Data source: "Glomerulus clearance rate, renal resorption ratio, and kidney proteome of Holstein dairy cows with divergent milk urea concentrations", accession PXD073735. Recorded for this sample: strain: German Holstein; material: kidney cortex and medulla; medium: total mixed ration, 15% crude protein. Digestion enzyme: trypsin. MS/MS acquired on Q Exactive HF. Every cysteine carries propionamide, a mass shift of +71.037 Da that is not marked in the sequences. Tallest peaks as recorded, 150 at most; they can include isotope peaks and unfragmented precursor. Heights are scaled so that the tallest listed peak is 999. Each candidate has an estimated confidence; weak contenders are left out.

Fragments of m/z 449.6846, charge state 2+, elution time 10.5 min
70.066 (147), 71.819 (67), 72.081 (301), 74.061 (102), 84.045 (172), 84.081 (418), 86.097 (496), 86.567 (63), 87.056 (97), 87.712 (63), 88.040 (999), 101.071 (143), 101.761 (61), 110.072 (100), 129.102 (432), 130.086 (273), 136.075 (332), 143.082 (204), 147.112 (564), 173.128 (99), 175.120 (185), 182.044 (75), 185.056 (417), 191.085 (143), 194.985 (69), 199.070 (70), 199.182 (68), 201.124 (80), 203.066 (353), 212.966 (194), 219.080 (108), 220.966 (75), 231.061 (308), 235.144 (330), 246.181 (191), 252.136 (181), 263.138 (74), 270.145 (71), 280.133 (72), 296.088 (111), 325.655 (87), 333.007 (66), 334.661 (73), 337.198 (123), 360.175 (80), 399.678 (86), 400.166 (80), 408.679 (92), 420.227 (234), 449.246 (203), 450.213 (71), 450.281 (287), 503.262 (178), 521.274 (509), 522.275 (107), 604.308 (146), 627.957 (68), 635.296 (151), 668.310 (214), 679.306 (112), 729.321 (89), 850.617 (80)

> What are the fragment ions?
ion	m/z
imm(V)	72.081
imm(T)	74.061
imm(K-NH3)	84.081
a1	88.040
y1-H2O	129.102
y1-NH3	130.086
y1	147.112
a2	203.066
b2	231.061
y2	246.181
y4-H2O++	252.136
y5-H2O++	325.655
y5++	334.661
y3	420.227
y4-H2O	503.262
y4	521.274
y4 13C	522.275
y5-CH4SO	604.308
y5	668.310

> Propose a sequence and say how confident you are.
DDM[Oxidation]TCVK
Confidence: near certain